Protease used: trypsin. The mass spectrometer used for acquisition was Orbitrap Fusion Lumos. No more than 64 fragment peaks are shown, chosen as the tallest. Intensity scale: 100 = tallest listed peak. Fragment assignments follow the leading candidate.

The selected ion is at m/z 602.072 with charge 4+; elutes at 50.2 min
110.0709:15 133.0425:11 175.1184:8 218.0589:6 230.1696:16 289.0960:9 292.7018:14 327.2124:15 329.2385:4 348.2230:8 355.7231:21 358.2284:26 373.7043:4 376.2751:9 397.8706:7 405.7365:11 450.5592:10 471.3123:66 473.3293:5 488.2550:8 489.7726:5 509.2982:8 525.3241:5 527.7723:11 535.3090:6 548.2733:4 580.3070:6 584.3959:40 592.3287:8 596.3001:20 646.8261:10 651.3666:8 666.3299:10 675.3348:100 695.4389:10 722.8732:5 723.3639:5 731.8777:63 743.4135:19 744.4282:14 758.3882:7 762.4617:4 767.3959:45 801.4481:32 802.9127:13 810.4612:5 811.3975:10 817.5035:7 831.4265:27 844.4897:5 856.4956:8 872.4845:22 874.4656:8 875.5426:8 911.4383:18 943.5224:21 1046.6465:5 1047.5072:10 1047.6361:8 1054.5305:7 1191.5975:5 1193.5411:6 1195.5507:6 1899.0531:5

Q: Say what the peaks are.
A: 675.33 y9^2+, 471.31 b2, 731.88 y10^2+, 767.40 y11^2+, 584.40 b3, 801.45 b5, 831.43 y13^2+, 358.23 b1, 872.48 b6, 943.52 b7, 596.30 y7^2+, 911.44 y14^2+, 230.17 whole tag, 110.07 imm H, 744.43 b4, 802.91 y12^2+, 405.74 y4^2+, 133.04 imm C(cam), 527.77 y6^2+, 666.33 y9-H2O^2+, 450.56 y9^3+, 695.44 y3, 646.83 y8^2+, 289.10 internal C[Carbamidomethyl]GA, 488.26 y10^3+, 348.22 y3^2+, 175.12 y1, 397.87 y7^3+, 1054.53 y6, 758.39 y11-H2O^2+, 218.06 internal C[Carbamidomethyl]G, 723.36 y10-NH3^2+, 844.49 a6, 722.87 y10-H2O^2+, 810.46 y4, 1191.60 y7

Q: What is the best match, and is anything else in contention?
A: [TMT6plex]-QLLC[Carbamidomethyl]GAAIGTHEDDK[TMT6plex]YR (very high)

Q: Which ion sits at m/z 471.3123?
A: m/z 471.3123 is labelled b2, which refers to the first 2 residues (QL), charge 1+.